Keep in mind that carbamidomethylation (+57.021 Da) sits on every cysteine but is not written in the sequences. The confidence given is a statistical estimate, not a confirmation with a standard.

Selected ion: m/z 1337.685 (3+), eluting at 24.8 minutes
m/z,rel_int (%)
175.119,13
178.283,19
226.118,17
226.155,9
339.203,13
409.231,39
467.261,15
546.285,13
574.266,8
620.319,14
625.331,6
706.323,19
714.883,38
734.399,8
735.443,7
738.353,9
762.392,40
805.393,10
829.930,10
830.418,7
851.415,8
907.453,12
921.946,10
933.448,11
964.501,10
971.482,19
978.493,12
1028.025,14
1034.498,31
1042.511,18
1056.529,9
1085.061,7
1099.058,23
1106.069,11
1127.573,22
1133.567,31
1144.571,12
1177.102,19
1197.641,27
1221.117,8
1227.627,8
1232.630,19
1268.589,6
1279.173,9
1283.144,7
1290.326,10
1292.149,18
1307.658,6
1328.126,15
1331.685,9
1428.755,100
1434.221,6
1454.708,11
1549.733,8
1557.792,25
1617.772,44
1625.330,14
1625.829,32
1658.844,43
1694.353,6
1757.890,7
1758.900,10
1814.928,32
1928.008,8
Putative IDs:
1) AAPKQEHPGLDYFYPQLQLGVTEPVVVTQVCHPHR [0.99]
Modifications: only the fixed ones | Calculated monoisotopic mass: 4010.0261 Da | Share of listed intensity explained: 83% | Bonds covered: 24 of 34 | Protein: Tudor domain-containing protein 6 (Tdrd6, P61407) | Protein's organism: Mus musculus | Observed mass: 4010.033 Da | Order taken from the database: P3-E6, P8-D11, Y12-F13, P15-Q16, P33-H34
Peak identities:
y1 +R 175.119
y3 +PH 409.231
y4 +H 546.285
y5 +C 706.323
y6 +V 805.393
y7 +Q 933.448
y8 +T 1034.498
y9 +V 1133.567
y10 +V 1232.630
y11 +V 1331.685
y12 +P 1428.755
y12²⁺ 714.883
y13 +E 1557.792
y14 +T 1658.844
y14²⁺ 829.930
y15 +V 1757.890
y16 +G 1814.928
y17 +L 1928.008
y17²⁺ 964.501
y21²⁺ 1197.641
y22²⁺ +Y 1279.173
y24²⁺ +YF 1434.221
y28²⁺ 1625.330
y33³⁺ 1290.326
b6 625.331
b7 +H 762.392
b11 1144.571
b13 +YF 1454.708
b14 +Y 1617.772
b16²⁺ +PQ 921.946
b17²⁺ +L 978.493
b18²⁺ +Q 1042.511
b19²⁺ +L 1099.058
b20²⁺ +G 1127.573
b21²⁺ +V 1177.102
b22²⁺ +T 1227.627
b23²⁺ +E 1292.149
b23-H2O²⁺ 1283.144
a7 734.399
internal-PQ 226.118
internal-PK 226.155
internal-PQL 339.203
internal-PQLQ 467.261
internal-PKQEH 620.319
y28²⁺ 13C 1625.829
y15 13C 1758.900

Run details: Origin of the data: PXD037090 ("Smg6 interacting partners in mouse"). The sample originates from Mus musculus. The study asks how the NMD endonuclease SMG6 acts in male germ cells and whether it links to the chromatoid body and the piRNA pathway. Testis lysates from adult mice were immunoprecipitated with anti-SMG6, anti-SMG7 or rabbit IgG control, and the bound proteins were identified by mass spectrometry. The digesting enzyme was trypsin. Tandem mass spectra were obtained on LTQ Orbitrap Elite by means of HCD fragmentation.